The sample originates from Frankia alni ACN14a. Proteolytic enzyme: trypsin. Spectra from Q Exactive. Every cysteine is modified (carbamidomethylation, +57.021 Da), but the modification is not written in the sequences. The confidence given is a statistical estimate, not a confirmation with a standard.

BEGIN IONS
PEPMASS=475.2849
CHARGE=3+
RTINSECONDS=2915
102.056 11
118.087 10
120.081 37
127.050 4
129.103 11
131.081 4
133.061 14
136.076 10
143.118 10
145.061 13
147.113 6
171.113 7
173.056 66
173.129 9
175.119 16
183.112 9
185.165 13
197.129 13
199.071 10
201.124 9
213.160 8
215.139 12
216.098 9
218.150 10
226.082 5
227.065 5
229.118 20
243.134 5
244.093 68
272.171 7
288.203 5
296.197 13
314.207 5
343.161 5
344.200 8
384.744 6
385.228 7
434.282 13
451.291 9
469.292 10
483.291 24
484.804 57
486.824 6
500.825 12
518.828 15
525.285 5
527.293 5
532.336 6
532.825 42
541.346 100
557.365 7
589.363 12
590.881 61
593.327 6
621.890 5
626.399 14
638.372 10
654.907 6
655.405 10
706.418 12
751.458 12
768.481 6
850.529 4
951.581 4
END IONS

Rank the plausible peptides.
1) DGAVLTVILNRPR: 99%

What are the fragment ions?
541.35 -> y9++; 244.09 -> b3; 173.06 -> b2; 590.88 -> y10++; 484.80 -> y8++; 175.12 -> y1; 626.40 -> y11++; 197.13 -> int. LT-H2O; 145.06 -> a2; 434.28 -> y7++; 185.17 -> int. VL-CO; 296.20 -> int. VLT-H2O; 215.14 -> int. LT; 751.46 -> y6-NH3; 638.37 -> y5-NH3; 143.12 -> int. AV-CO; 655.41 -> y5; 216.10 -> a3; 183.11 -> int. TV-H2O; 173.13 -> int. TV-CO; 201.12 -> int. TV; 213.16 -> int. VL; 272.17 -> y2; 171.11 -> int. AV; 654.91 -> y12++; 532.34 -> y9-H2O++; 768.48 -> y6; 384.74 -> y6++; 226.08 -> b3-H2O; 314.21 -> int. VLT; 525.29 -> y4-NH3; 343.16 -> b4; 850.53 -> y7-NH3; 951.58 -> y8-NH3

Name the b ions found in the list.
b2, b3 and b4.

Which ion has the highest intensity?
The peak at m/z 541.346 is the ion y9++, which here means the last 9 residues (LTVILNRPR), charge 2+.